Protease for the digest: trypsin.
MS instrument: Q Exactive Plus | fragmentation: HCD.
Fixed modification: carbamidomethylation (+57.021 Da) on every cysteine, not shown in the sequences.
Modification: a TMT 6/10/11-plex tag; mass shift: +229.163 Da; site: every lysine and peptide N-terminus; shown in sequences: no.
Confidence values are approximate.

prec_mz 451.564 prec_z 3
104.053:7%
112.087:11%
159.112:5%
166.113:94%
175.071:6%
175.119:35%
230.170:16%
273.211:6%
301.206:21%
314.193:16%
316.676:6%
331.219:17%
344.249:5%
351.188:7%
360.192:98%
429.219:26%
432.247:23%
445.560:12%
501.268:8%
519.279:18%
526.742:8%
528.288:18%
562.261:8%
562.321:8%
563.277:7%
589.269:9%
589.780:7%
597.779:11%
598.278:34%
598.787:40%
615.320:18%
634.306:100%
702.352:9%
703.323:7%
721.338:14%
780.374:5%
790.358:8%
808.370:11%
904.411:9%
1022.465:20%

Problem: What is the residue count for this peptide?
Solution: 10 residues long.

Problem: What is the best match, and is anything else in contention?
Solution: AMSDSSVDRR
Assignment confidence: 99%

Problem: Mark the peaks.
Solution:
104.053,immonium M
112.087,immonium R-NH3
166.113,y2++
175.071,int(SS)
175.119,y1
230.170,tag ion
273.211,a1
301.206,b1
314.193,y2-NH3
316.676,y5++
331.219,y2
351.188,y6-H2O++
360.192,y6++
429.219,y3-NH3
432.247,b2
445.560,prec-H2O+++
501.268,b3-H2O
519.279,b3
526.742,y9++
528.288,y4-NH3
589.780,b9++
615.320,y5-NH3
634.306,b4
702.352,y6-NH3
703.323,b5-H2O
721.338,b5
780.374,a6
790.358,b6-H2O
808.370,b6
904.411,y8-NH3
1022.465,b8

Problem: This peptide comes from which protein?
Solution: Putative pyridoxal phosphate binding protein (CTHT_0003130, G0RZJ0, Chaetomium thermophilum), residues 381 to 390.

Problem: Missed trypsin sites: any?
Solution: The peptide has 1, after R9.